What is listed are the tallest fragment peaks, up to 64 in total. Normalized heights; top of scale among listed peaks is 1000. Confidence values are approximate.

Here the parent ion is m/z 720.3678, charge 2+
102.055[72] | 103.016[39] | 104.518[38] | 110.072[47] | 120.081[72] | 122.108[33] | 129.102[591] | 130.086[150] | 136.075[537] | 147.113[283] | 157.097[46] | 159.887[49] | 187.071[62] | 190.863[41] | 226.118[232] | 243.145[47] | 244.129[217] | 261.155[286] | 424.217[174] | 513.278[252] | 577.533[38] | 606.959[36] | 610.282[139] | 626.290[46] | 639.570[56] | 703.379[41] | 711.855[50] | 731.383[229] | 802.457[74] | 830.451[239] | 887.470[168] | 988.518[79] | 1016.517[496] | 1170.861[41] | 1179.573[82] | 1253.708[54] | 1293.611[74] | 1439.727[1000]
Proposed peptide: [Carbamidomethyl]-RALDFAVGEYNK
Estimated confidence: 35%
Not ruled out: RALD[Carbamidomethyl]FAVGEYNK (30%)
Explained peaks, taking the likeliest candidate: 102.055 is immonium E, 120.081 is immonium F, 129.102 is y1-18, 130.086 is y1-17, 136.075 is immonium Y, 147.113 is y1, 157.097 is internal-VG, 187.071 is internal-GE, 243.145 is y2-18, 244.129 is y2-17, 261.155 is y2, 424.217 is y3, 513.278 is b4, 610.282 is y5, 711.855 is parent-17^2+, 731.383 is b6, 802.457 is a7, 830.451 is b7, 887.470 is b8, 988.518 is a9, 1016.517 is b9, 1179.573 is b10, 1293.611 is b11, 1439.727 is parent

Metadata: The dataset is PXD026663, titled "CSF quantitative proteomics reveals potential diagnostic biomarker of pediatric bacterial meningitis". The sample is from Homo sapiens. CSF 50 ul, RapigestSF denaturation, DTT reduction, IAM alkylation, overnight trypsin digestion, desalting; nanoLC (EASY-nLC 1000) Q Exactive Plus, 120 min gradient, DDA HCD. The sample: material: cerebrospinal fluid. Protein cleavage by trypsin. Charge deconvolution was applied to those fragments whose charge was readable.